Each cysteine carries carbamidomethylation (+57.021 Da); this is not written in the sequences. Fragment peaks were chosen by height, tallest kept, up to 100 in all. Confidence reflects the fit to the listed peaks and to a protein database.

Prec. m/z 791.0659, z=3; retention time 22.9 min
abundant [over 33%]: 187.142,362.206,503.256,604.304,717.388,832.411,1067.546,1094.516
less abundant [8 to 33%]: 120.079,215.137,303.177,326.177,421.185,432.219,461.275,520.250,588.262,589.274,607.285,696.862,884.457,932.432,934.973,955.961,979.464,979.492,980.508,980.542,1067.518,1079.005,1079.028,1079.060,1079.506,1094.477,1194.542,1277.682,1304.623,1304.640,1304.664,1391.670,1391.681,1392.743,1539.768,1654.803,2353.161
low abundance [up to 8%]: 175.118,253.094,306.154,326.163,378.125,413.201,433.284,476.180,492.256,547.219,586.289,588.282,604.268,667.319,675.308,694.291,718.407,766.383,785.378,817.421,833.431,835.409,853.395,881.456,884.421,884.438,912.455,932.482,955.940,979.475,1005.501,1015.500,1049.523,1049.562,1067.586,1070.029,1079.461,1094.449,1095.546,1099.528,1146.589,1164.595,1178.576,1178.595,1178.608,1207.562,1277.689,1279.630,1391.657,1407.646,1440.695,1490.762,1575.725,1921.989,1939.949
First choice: TIFVPAHDVSPIDFDITAEQR (confidence 0.99)
PTMs: none; Mass error: -4.1 ppm; Precursor neutral mass: 2370.176 Da; Order taken from the database: T1-I2, P5-D8
Peak assignments: immonium F 120.079, y1 175.118, a2 187.142, b2 215.137, internal HD 253.094, y2 303.177, internal PAH 306.154, b3 362.206, internal DFD 378.125, internal SPID 413.201, internal PAHD 421.185, y3 432.219, a4 433.284, b4 461.275, y4 503.256, internal PAHDV 520.250, y5-18 586.289, internal PIDFD 588.262, y5 604.304, internal PAHDVS 607.285, b13^2 696.862, y6 717.388, prec-17^3 785.378, y7 832.411, b8 881.456, b16^2 884.457, b17^2 934.973, y17^2 955.961, y8 979.492, b9 980.508, y18^2 1005.501, b10-18 1049.523, b10 1067.546, y19-18^2 1070.029, y19^2 1079.028, y9 1094.516, b11-18 1146.589, b11 1164.595, b12 1277.689, y11 1304.640, y12 1391.681, y13 1490.762, b14 1539.768, b15 1654.803, b18-18 1921.989, b18 1939.949

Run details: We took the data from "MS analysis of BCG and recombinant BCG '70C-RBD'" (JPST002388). Sample conditions: organism: Mycobacterium bovis BCG; medium: Sauton medium; extract: SDS-PAGE gel band, in-gel trypsin digest. Digestion of the proteins employed trypsin. Instrument | TripleTOF 5600.